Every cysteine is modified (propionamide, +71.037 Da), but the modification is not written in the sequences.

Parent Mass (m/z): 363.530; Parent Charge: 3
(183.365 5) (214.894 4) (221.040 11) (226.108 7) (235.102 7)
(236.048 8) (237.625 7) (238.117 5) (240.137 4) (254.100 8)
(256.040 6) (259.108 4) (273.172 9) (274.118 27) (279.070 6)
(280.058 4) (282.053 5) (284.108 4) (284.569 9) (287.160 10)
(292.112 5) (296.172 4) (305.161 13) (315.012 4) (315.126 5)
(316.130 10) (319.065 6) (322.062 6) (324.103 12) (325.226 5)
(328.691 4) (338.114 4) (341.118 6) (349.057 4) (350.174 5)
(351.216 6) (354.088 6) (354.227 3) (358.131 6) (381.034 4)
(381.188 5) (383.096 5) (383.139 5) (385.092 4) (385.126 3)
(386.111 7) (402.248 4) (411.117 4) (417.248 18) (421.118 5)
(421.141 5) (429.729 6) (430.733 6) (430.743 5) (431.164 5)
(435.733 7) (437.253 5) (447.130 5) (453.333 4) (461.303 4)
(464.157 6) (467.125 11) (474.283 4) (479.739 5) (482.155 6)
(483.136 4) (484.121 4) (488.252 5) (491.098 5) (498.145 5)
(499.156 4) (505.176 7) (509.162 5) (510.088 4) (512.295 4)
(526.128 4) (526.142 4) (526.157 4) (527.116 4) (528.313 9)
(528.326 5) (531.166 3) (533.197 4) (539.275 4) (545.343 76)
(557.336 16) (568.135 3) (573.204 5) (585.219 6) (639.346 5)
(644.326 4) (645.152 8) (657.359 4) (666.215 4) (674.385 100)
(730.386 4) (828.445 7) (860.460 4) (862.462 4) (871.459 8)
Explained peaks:
417.248 → y3
545.343 → y4
273.172 → y4^2
674.385 → y5
860.460 → y6
430.733 → y6^2
488.252 → y7^2
528.313 → y4-NH3
657.359 → y5-NH3
328.691 → y5-H2O^2
479.739 → y7-NH3^2
Proposed sequence: IDWEKLER, 98%
Chemical formula: C49H77N13O15
Theoretical neutral mass: 1087.5662 Da
Matched intensity: 32%
Cleavages seen: 5 of 7
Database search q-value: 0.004
Specificity: one end was not made by the enzyme
Residues the ladder does not order: L6-R8

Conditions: Sample from Homo sapiens. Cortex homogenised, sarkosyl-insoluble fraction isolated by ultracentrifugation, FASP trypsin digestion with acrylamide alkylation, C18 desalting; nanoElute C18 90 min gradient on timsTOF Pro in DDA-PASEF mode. Experimental condition: material: cerebral cortex; clinical group: chronic traumatic encephalopathy; extract: sarkosyl-insoluble fraction. The protease here was trypsin. Measurements were performed with timsTOF Pro as the instrument.